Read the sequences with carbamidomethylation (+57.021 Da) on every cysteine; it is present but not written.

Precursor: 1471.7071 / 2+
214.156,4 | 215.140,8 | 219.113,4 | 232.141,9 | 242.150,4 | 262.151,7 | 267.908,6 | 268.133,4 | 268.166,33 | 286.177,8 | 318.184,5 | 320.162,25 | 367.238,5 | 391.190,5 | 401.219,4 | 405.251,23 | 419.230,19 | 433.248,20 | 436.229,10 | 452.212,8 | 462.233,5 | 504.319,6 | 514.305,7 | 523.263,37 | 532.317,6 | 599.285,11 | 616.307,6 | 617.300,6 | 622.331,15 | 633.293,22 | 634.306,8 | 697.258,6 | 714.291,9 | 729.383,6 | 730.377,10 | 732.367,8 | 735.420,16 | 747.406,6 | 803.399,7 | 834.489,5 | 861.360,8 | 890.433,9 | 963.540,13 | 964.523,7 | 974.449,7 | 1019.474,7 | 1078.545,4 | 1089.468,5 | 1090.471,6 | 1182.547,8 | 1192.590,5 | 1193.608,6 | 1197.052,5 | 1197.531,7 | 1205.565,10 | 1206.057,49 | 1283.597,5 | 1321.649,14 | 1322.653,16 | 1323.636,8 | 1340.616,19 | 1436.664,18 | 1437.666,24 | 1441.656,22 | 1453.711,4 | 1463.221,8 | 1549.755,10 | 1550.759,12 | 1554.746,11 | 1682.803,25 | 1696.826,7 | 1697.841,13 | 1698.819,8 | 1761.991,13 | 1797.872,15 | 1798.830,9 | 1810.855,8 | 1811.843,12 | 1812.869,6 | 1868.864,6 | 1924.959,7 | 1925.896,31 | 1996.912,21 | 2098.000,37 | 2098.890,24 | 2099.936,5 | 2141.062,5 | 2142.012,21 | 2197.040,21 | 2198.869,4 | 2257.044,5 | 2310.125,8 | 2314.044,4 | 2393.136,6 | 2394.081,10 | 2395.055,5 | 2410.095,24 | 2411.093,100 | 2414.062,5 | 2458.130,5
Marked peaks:
- 2411.093: y22
- 1206.057: y22++
- 523.263: y5
- 268.166: b3-H2O
- 320.162: internal TAF
- 1437.666: y13 isotope
- 405.251: a4
- 2142.012: y19
- 433.248: b4
- 419.230: internal TAFV
- 1436.664: y13
- 1322.653: y12 isotope
- 735.420: y7
- 622.331: y6
- 1321.649: y12
- 963.540: y9
- 1697.841: y15 isotope
- 1550.759: y14 isotope
- 1811.843: y16
- 2394.081: y22-NH3
- 1549.755: y14
- 436.229: y4
- 232.141: y2
- 215.140: b2
- 286.177: b3
- 1924.959: y17
- 1197.531: y22-NH3++
- 514.305: b5-H2O
- 1696.826: y15
- 504.319: a5
- 532.317: b5
- 318.184: internal AFV
- 1192.590: y11
- 1197.052: y22-H2O++
- 2257.044: y20
- 834.489: y8
- 401.219: internal FVPG
- 1078.545: y10
- 2314.044: y21
Leading candidate: ITAFVPGDGCLN(deam)FIDENDEVLVSGFGR
Estimated confidence: 98%
Runners-up: none in contention
Bond coverage: 22 of 26 | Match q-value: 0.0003 | Measured neutral mass: 2941.400 Da

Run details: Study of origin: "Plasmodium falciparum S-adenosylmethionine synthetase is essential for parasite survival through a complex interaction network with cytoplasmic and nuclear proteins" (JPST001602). Sample details: organism: Plasmodium falciparum; strain: NF54; extract: streptavidin pull-down of biotinylated proteins; method: nanoLC-MS/MS Orbitrap Exploris 480 DDA positive mode. Proteolysis was carried out with trypsin. Precursors were fragmented using HCD.